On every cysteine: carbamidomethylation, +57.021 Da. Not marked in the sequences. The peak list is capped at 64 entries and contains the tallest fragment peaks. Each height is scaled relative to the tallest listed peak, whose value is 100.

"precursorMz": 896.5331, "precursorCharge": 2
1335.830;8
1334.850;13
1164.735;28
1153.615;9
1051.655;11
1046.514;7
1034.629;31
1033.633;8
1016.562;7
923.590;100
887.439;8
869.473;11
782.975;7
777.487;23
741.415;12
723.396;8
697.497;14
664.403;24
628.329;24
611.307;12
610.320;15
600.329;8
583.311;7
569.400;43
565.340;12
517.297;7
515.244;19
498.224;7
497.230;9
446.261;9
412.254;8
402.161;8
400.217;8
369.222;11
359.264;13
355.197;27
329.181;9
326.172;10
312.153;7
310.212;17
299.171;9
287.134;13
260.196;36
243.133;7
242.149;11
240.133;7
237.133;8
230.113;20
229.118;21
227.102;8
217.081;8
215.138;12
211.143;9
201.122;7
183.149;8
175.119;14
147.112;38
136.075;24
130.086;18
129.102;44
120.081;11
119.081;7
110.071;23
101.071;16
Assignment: LDTQGLLQPEKPIVLK (confidence 0.99)
Modified residues: none | Bonds covered: 11 of 15 | Neutral mass: 1791.052 Da | Stretches of unproven order: L1-D2, T3-Q4, P9-E10, P12-I13
Peak identities: 101.071 -> imm(Q); 129.102 -> y1-H2O; 130.086 -> y1-NH3; 147.112 -> y1; 183.149 -> int(PI-CO); 201.122 -> a2; 211.143 -> int(PI); 217.081 -> int(DT); 227.102 -> int(PE); 229.118 -> b2; 230.113 -> int(TQ); 242.149 -> int(LQ); 260.196 -> y2; 287.134 -> int(TQG); 299.171 -> int(QGL); 310.212 -> int(PIV); 312.153 -> b3-H2O; 355.197 -> int(PEK); 359.264 -> y3; 400.217 -> int(TQGL); 402.161 -> int(DTQG); 412.254 -> int(QGLL); 497.230 -> b5-H2O; 498.224 -> b5-NH3; 515.244 -> b5; 569.400 -> y5; 610.320 -> b6-H2O; 611.307 -> b6-NH3; 628.329 -> b6; 664.403 -> int(PEKPIV); 697.497 -> y6; 723.396 -> b7-H2O; 741.415 -> b7; 869.473 -> b8; 923.590 -> y8; 1033.633 -> y9-H2O; 1034.629 -> y9-NH3; 1051.655 -> y9; 1164.735 -> y10; 1334.850 -> y12

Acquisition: This one is from Homo sapiens. Experimental condition: run type: fraction series; strain: HCCLM3; material: cells; health: hepatocellular carcinoma; method: Q Exactive, data-dependent LC-MS/MS. Fragmentation technique: HCD.